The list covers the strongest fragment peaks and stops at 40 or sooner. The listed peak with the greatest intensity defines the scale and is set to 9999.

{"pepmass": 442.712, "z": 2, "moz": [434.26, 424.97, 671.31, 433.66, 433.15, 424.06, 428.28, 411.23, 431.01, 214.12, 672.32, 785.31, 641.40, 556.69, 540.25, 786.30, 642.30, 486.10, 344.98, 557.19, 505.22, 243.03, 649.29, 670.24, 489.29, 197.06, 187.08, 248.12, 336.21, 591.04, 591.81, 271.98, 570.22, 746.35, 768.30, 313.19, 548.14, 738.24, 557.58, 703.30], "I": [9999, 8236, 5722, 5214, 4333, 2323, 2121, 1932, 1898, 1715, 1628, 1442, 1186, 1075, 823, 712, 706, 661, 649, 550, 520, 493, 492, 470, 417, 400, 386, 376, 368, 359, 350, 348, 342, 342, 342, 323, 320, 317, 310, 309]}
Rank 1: VNMEYTK 99%
Mods: none; Calculated mass: 883.4110 Da; Explained intensity: 35%; Backbone bonds with an ion: 6 of 6; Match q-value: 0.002; Source protein: Serine/threonine-protein kinase KIN28 (KIN28, P06242); Measured neutral mass: 883.409 Da
Annotation:
b_2-NH3	197.06
b_2	214.12
y_2	248.12
y_5(2+)	336.21
y_3	411.23
precursor-H2O(2+)	433.66
y_4	540.25
y_5	671.31
y_5+i	672.32
b_6	738.24
y_6-NH3	768.30
y_6	785.31
y_6+i	786.30

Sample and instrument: The sample was obtained from Saccharomyces cerevisiae. The sample: material: Rad3-protein A immunoprecipitate (TFIIH) from whole-cell extract; medium: CSM minus leucine; extract: IgG pull-down, TEV elution, trypsin digest. Proteins were subjected to digestion with trypsin. These spectra were measured on Orbitrap Eclipse. Low-resolution MS/MS; allow 0.5 m/z on fragment masses.